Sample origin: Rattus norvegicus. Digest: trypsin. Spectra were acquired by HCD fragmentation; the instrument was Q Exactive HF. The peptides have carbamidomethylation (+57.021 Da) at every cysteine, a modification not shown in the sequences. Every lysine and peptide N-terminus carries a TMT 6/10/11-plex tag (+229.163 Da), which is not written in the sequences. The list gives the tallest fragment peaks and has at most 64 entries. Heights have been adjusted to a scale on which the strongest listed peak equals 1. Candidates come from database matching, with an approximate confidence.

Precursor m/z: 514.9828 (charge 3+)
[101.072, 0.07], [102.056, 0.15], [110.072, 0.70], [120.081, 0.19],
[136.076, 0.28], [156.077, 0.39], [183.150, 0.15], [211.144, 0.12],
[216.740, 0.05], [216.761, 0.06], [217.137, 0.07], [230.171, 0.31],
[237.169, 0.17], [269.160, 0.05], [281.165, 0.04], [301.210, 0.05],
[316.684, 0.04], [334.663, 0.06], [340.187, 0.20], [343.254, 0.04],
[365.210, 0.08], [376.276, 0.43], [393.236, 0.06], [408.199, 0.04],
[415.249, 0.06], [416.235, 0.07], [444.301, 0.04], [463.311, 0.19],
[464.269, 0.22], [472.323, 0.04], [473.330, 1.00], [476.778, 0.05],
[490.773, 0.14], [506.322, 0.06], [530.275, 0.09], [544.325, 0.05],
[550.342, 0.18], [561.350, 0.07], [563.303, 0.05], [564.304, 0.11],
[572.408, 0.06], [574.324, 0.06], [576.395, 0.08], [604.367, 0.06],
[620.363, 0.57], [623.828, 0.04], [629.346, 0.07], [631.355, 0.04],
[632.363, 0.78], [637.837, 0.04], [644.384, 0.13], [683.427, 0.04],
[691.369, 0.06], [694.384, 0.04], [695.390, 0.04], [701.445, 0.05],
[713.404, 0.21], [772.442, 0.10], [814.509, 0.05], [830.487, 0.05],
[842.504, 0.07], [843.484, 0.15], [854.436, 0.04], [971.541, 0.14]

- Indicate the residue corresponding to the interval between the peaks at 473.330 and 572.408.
  With a residue mass of 99.068, valine (V) matches the gap of 99.078.

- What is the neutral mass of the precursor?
  In daltons, 1541.927, from (m/z − 1.00728) × 3.

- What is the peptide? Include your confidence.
  1. AYPAPLEVPK (99%)

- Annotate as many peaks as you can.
  102.056  imm. E
136.076  imm. Y
230.171  cleaved tag
237.169  y2++
301.210  b1+
340.187  int(PLE)
376.276  y1+
464.269  b2+
473.330  y2+
572.408  y3+
604.367  a4+
632.363  b4+
683.427  y4-H2O+
701.445  y4+
814.509  y5+
842.504  b6+
971.541  b7+

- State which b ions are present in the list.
  b1, b2, b4, b6 and b7.

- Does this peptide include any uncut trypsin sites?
  There are none.

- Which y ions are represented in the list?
  y1, y2, y3, y4 and y5.

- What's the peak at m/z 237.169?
  At m/z 237.169: y2++, corresponding to the last 2 residues (PK), charge 2+.